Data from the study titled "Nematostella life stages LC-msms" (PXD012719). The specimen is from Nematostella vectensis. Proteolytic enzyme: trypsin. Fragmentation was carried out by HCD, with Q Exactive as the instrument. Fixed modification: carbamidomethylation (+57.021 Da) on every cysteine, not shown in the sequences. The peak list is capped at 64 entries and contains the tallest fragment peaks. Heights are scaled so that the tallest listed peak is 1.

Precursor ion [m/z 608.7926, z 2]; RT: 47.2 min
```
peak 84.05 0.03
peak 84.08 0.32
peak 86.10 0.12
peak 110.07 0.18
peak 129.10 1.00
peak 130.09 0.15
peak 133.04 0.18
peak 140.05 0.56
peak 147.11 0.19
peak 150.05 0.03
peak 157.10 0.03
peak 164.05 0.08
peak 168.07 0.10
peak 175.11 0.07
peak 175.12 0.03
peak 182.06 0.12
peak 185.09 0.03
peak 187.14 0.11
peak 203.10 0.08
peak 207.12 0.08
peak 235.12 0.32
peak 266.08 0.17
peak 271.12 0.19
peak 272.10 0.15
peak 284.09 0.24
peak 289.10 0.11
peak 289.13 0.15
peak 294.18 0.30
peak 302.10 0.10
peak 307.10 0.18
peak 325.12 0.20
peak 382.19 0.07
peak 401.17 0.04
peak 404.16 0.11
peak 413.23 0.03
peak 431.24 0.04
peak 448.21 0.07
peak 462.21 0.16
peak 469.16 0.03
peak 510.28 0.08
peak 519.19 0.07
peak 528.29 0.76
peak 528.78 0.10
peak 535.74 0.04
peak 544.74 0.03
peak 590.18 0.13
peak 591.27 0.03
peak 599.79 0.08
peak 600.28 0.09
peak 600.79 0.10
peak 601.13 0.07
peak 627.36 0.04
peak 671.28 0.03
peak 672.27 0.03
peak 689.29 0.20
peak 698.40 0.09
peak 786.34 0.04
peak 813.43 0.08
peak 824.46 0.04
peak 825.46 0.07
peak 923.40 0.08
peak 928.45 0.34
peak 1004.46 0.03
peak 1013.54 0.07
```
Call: CKDDAVPHFK (very strong, 99%)
Mods: only the fixed ones
Chemical formula: C53H81N15O16S
Explained intensity: 66%
Cleavages seen: 9 of 9
Protein: phosphoenolpyruvate carboxykinase (GTP) (NEMVEDRAFT_v1g166166, A7S416)
Location: 89-98
Residues the ladder does not order: none
Interpreted peaks:
```
peak 84.05 0.03 <none>
peak 84.08 0.32 <Imm-K-NH3>
peak 86.10 0.12 <none>
peak 110.07 0.18 <Imm-H>
peak 129.10 1.00 <y1-H2O>
peak 130.09 0.15 <y1-NH3>
peak 133.04 0.18 <a1>
peak 140.05 0.56 <none>
peak 147.11 0.19 <y1>
peak 150.05 0.03 <none>
peak 157.10 0.03 <none>
peak 164.05 0.08 <none>
peak 168.07 0.10 <none>
peak 175.11 0.07 <none>
peak 175.12 0.03 <none>
peak 182.06 0.12 <none>
peak 185.09 0.03 <none>
peak 187.14 0.11 <none>
peak 203.10 0.08 <none>
peak 207.12 0.08 <PH-CO internal>
peak 235.12 0.32 <PH internal>
peak 266.08 0.17 <none>
peak 271.12 0.19 <b2-H2O>
peak 272.10 0.15 <b2-NH3>
peak 284.09 0.24 <none>
peak 289.10 0.11 <none>
peak 289.13 0.15 <b2>
peak 294.18 0.30 <y2>
peak 302.10 0.10 <DDA internal>
peak 307.10 0.18 <none>
peak 325.12 0.20 <none>
peak 382.19 0.07 <PHF internal>
peak 401.17 0.04 <DDAV internal>
peak 404.16 0.11 <b3>
peak 413.23 0.03 <none>
peak 431.24 0.04 <y3>
peak 448.21 0.07 <none>
peak 462.21 0.16 <b8++>
peak 469.16 0.03 <none>
peak 510.28 0.08 <y4-H2O>
peak 519.19 0.07 <b4>
peak 528.29 0.76 <y4>
peak 528.78 0.10 <y9++>
peak 535.74 0.04 <b9++>
peak 544.74 0.03 <none>
peak 590.18 0.13 <none>
peak 591.27 0.03 <none>
peak 599.79 0.08 <precursor-H2O++>
peak 600.28 0.09 <precursor-NH3++>
peak 600.79 0.10 <none>
peak 601.13 0.07 <none>
peak 627.36 0.04 <y5>
peak 671.28 0.03 <b6-H2O>
peak 672.27 0.03 <b6-NH3>
peak 689.29 0.20 <b6>
peak 698.40 0.09 <y6>
peak 786.34 0.04 <b7>
peak 813.43 0.08 <y7>
peak 824.46 0.04 <none>
peak 825.46 0.07 <none>
peak 923.40 0.08 <b8>
peak 928.45 0.34 <y8>
peak 1004.46 0.03 <none>
peak 1013.54 0.07 <none>
```